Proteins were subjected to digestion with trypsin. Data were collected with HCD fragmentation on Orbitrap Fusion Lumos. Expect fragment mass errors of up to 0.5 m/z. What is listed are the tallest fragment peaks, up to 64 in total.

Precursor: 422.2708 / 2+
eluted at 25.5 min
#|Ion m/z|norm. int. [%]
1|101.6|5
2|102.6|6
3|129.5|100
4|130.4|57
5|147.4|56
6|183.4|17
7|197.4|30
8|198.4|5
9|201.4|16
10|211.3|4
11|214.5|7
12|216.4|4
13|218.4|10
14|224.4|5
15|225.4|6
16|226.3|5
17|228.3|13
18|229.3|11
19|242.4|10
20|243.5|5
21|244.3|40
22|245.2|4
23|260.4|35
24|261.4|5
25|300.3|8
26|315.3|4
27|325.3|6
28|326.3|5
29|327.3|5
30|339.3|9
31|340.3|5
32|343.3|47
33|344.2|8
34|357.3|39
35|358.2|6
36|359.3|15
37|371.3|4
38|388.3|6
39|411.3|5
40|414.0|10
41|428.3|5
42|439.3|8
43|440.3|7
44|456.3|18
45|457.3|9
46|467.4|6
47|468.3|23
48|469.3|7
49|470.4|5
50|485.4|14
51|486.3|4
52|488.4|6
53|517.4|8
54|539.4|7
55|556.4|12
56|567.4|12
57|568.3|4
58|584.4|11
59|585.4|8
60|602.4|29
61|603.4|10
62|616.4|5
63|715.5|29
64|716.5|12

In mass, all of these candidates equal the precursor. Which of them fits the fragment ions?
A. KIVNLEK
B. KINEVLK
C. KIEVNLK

The answer is B, KINEVLK. Looking at matched b and y ions, we get 7 for A, 12 for B and 9 for C.

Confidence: 0.99
Assigned peaks: y2 260.4, b3-17 339.3, y3 359.3, b4-18 467.4, b4-17 468.3, b4-17 13C 469.3, b4 485.4, b4 13C 486.3, y4 488.4, a5 556.4, b5-17 567.4, b5-17 13C 568.3, b5 584.4, y5 602.4, y5 13C 603.4, y6 715.5, y6 13C 716.5